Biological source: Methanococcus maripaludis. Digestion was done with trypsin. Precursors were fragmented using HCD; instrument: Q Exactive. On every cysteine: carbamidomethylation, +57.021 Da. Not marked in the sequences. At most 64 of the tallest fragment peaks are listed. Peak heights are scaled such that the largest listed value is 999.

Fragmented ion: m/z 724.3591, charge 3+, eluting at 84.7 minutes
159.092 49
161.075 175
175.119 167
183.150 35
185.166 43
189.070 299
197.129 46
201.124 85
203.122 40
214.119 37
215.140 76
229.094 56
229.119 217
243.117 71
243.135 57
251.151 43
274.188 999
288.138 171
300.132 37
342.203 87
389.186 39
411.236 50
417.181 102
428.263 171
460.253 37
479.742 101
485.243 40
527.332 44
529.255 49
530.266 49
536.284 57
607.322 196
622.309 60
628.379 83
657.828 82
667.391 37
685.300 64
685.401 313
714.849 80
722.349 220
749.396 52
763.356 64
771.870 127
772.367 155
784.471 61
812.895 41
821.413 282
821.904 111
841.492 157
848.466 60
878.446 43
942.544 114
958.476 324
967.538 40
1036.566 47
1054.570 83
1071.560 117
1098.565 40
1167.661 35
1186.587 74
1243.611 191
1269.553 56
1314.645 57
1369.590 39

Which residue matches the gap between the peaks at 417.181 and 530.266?
That is a gap of 113.085, so it matches leucine or isoleucine (L/I) (residue mass 113.084).

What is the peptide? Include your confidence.
GMVELVNNAGDIHVDFADVR
Estimated confidence: confident, 99%

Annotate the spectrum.
mz,ion
161.075,a2
175.119,y1
189.070,b2
201.124,int VE-CO
214.119,int VN
215.140,int EL-CO
229.094,int NN
229.119,int VE
243.135,int EL
251.151,int IH
274.188,y2
288.138,b3
300.132,int NNA
342.203,int VEL
389.186,a4
417.181,b4
460.253,y4
479.742,y8(2+)
530.266,b5
536.284,y9(2+)
607.322,y5
622.309,y11(2+)
657.828,y12(2+)
714.849,y13(2+)
722.349,y6
763.356,y14-NH3(2+)
771.870,y14(2+)
772.367,y14(2+) iso1
812.895,y15-NH3(2+)
821.413,y7
958.476,y8
1071.560,y9
1186.587,y10
1243.611,y11
1314.645,y12

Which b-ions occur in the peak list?
b2, b3, b4 and b5.